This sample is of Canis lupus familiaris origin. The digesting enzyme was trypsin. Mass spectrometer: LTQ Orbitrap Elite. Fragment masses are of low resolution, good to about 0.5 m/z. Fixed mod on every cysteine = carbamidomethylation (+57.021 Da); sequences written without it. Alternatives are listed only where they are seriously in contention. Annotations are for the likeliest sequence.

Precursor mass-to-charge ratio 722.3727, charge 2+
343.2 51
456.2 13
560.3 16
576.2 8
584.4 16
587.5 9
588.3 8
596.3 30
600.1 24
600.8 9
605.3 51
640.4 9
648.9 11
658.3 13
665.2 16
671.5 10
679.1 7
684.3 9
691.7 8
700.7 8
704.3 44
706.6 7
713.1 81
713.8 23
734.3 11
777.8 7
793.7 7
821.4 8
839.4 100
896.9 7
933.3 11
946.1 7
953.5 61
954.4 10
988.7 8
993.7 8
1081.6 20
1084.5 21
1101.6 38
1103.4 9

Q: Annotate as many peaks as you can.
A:
| m/z | ion |
|---|---|
| 343.2 | y3 |
| 456.2 | y4 |
| 584.4 | y5 |
| 605.3 | b5 |
| 671.5 | y6 |
| 684.3 | b6-H2O |
| 713.1 | precursor-H2O^2+ |
| 821.4 | y8-H2O |
| 839.4 | y8 |
| 953.5 | y9 |
| 954.4 | y9 M+1 |
| 988.7 | b9 |
| 1081.6 | y10 |
| 1084.5 | b10-NH3 |
| 1101.6 | b10 |

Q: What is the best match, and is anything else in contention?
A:
1. YAQQNPASQLPAR (99%)

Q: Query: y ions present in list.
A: y3, y4, y5, y6, y8, y9 and y10.